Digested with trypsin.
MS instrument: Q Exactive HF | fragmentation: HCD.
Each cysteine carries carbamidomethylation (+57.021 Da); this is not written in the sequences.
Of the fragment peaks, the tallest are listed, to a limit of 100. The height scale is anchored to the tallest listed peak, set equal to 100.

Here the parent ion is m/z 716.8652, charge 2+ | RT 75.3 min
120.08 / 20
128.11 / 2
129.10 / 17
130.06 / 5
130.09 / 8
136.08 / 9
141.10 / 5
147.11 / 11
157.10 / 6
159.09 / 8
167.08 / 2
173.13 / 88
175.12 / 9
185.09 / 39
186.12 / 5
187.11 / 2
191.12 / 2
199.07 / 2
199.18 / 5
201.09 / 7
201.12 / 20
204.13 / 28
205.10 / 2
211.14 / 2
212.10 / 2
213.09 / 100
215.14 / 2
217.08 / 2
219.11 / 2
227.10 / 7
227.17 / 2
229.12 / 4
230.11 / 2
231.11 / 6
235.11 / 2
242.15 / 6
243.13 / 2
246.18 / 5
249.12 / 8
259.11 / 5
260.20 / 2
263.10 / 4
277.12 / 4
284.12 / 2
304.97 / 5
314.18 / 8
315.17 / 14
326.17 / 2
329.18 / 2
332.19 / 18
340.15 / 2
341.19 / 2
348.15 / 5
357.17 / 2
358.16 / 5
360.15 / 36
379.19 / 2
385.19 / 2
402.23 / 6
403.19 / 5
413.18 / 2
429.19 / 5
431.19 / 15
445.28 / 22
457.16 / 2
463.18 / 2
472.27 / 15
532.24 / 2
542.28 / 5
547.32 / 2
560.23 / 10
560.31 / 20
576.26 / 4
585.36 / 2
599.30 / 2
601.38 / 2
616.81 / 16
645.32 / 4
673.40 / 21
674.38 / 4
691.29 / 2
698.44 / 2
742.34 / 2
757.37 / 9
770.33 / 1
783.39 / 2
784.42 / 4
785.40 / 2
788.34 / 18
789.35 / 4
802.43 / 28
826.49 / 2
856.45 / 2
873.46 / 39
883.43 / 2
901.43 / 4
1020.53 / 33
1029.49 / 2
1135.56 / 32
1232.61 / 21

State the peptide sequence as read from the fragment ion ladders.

The precursor appears at m/z 716.8652 with charge 2+; its neutral mass is 1431.716 Da.

Reading the y ions from the C-terminus, with water plus a proton (19.018) as the start:
y1 147.11: +128.09 = K
y2 204.13: +57.02 = G
y3 332.19: +128.06 = Q
y4 445.28: +113.09 = L/I
y? 802.43: +357.15 = residues left unassigned
y? 873.46: +71.03 = A
y? 1020.53: +147.07 = F
y? 1135.56: +115.03 = D
y? 1232.61: +97.05 = P
Going from the last y ion to the whole peptide (MH+): 200.11 = maybe L/I + S, or T + V; order not shown

These steps get as far as [200.11]PDFA[357.15]LQGK, leaving the gaps open. I and L are not distinguished.

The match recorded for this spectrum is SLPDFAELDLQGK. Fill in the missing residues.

The gap of 200.11 is SL, calculated 200.116.
The gap of 357.15 is ELD, calculated 357.154.
The peptide's calculated mass is 1431.725 Da.

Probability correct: 0.99
Matched peaks:
immonium F	120.08
y1-H2O	129.10
y1-NH3	130.09
y1	147.11
a2	173.13
int. PD-CO	185.09
y2-H2O	186.12
y2-NH3	187.11
int. FA-CO	191.12
int. AE	201.09
b2	201.12
y2	204.13
int. LP	211.14
int. PD	213.09
int. EL-CO	215.14
int. FA	219.11
int. LD	229.12
int. DF-CO	235.11
int. LQ	242.15
int. EL	243.13
int. DF	263.10
y3-H2O	314.18
y3-NH3	315.17
int. LPD	326.17
y3	332.19
int. ELD-H2O	340.15
int. FAE	348.15
int. DLQ	357.17
int. ELD	358.16
int. PDF	360.15
int. PDFA	431.19
y4	445.28
int. DFAE	463.18
int. PDFAE	560.23
y11++	616.81
b7-H2O	742.34
y7-H2O	784.42
y7-NH3	785.40
y7	802.43
y8	873.46
y9	1020.53
y10	1135.56
y11	1232.61